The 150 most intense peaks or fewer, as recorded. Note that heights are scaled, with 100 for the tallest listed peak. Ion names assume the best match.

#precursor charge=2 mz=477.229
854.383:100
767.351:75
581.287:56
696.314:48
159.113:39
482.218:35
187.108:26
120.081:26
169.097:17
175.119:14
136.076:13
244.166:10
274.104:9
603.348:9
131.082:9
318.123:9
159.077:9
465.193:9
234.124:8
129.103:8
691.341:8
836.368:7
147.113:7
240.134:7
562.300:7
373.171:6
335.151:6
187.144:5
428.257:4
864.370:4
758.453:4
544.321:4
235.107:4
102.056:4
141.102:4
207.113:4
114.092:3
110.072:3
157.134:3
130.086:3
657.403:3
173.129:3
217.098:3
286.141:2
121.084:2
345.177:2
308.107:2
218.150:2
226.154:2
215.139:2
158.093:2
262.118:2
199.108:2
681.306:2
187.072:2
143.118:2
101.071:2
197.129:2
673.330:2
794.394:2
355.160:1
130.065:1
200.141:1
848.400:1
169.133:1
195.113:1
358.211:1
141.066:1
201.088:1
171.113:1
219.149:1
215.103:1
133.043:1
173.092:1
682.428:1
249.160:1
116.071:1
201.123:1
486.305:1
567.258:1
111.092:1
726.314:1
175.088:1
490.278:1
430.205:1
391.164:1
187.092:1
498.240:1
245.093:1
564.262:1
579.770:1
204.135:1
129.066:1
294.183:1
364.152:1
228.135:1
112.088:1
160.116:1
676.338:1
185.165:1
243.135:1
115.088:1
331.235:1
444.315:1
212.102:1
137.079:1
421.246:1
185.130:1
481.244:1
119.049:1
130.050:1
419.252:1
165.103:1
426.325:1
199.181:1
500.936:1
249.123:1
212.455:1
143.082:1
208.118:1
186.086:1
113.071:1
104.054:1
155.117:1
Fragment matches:
mz,ion
175.119,y1 +R
335.151,y2 +C[+57.0215]
482.218,y3 +F
581.287,y4 +V
696.314,y5 +D
767.351,y6 +A
854.383,y7 +S
187.108,b2 +VS
373.171,b4 +AD
158.093,y1-17
318.123,y2-17
465.193,y3-17
564.262,y4-17
836.368,y7-18
169.097,b2-18
240.134,b3-18
355.160,b4-18
159.113,a2
345.177,a4
131.082,internal SA-28
141.066,internal SA-18
159.077,internal SA
187.072,internal AD
215.103,internal DV
274.104,internal SAD
286.141,internal ADV
308.107,internal FC[+57.0215]
112.088,Imm-R-17
120.081,Imm-F
133.043,Imm-C(cam)
121.084,Imm-F+i
160.116,a2+i
Top hit: VSADVFC[+57.0215]R 0.99
Mods: carbamidomethylation on C7; Formula: C40H64N12O13S; Explained intensity: 74%; Stretches of unproven order: none

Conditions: Sample species: Trypanosoma brucei. Sample details: material: cells; time: bloodstream form. Peptides were produced with trypsin as the protease. Acquisition was done on Q Exactive. The software merged each recognised isotope cluster into one peak at charge 1.